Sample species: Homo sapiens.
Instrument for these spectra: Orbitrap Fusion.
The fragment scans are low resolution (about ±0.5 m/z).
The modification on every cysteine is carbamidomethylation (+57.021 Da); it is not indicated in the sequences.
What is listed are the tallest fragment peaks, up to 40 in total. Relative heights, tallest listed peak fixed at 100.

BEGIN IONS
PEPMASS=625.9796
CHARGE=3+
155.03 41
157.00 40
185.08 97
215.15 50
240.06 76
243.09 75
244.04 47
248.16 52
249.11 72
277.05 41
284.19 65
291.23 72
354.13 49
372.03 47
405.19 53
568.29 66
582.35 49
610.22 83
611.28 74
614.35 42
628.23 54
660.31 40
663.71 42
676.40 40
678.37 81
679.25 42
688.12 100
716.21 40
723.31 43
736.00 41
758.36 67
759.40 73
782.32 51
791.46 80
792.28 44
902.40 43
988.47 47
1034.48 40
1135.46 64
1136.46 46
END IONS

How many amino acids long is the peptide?
Its length is 15 residues.

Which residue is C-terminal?
K (lysine).

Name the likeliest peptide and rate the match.
  QQNQEITDQLEEEK[Label:13C(6)15N(2)]K[Label:13C(6)15N(2)] (confidence 0.99)

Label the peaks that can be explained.
155.03 = y(1), 291.23 = y(2), 568.29 = y(9)²⁺, 610.22 = b(5)-H2O, 628.23 = b(5), 678.37 = y(5), 679.25 = y(5) M+1, 723.31 = b(6)-H2O, 791.46 = y(6), 792.28 = y(6) M+1, 1034.48 = y(8), 1135.46 = y(9), 1136.46 = y(9) M+1